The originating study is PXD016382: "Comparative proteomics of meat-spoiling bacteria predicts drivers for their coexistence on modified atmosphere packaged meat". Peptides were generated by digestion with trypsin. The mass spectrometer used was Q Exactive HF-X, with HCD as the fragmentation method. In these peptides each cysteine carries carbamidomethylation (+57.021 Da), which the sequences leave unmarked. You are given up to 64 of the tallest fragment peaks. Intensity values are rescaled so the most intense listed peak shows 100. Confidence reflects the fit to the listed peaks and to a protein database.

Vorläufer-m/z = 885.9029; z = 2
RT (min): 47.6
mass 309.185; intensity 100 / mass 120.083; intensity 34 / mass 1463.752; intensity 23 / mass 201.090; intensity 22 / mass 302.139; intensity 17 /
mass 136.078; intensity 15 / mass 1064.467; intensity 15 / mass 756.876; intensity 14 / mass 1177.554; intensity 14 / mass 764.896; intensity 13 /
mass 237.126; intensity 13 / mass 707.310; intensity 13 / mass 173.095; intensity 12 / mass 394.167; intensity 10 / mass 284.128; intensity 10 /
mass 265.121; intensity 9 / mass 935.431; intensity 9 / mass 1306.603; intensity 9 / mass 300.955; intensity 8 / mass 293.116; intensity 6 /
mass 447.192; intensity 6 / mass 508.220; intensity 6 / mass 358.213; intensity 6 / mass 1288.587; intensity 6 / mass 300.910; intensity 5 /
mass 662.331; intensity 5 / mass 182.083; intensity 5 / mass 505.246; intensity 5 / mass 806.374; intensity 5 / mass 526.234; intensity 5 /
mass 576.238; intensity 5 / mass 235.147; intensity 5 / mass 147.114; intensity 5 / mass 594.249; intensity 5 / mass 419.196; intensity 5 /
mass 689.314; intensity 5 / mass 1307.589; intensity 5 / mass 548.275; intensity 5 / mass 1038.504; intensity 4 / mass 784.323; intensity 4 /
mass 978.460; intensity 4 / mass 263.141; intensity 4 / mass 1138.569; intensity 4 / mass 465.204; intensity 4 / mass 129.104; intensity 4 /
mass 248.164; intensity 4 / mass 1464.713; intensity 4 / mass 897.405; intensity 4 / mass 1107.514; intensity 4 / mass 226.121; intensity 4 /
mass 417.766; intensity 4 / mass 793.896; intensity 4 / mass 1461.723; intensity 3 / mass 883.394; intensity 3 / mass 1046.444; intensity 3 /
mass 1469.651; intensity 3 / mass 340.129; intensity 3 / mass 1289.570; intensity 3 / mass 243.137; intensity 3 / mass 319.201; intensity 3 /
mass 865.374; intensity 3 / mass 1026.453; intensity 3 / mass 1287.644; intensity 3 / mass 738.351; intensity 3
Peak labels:
182.083,y1 +Y
505.246,y4 +HSV
707.310,y6 +SD
806.374,y7 +V
935.431,y8 +E
1064.467,y9 +E
1177.554,y10 +L
1306.603,y11 +E
1469.651,y12 +Y
201.090,b2 +AE
302.139,b3 +T
465.204,b4 +Y
594.249,b5 +E
263.141,y2-H2O
1046.444,y9-H2O
1288.587,y11-H2O
284.128,b3-H2O
447.192,b4-H2O
576.238,b5-H2O
689.314,b6-H2O
173.095,a2
340.129,internal SDH
394.167,internal ETY
136.078,imm Y
Peptide: AETYELEEVSDHSVY
Estimated confidence: 0.99
Close rivals: none
Modifications: none | Formula: C77H111N17O31 | Precursor error: +15.8 ppm | Intensity explained: 37% | Protein: YkuJ family protein (RAK27_07410, A0AAW9JXX5) | Neutral mass: 1769.791 Da | Specificity: one end was not made by the enzyme | Residues whose order the peaks leave open: A1-E2, S10-D11, H12-V14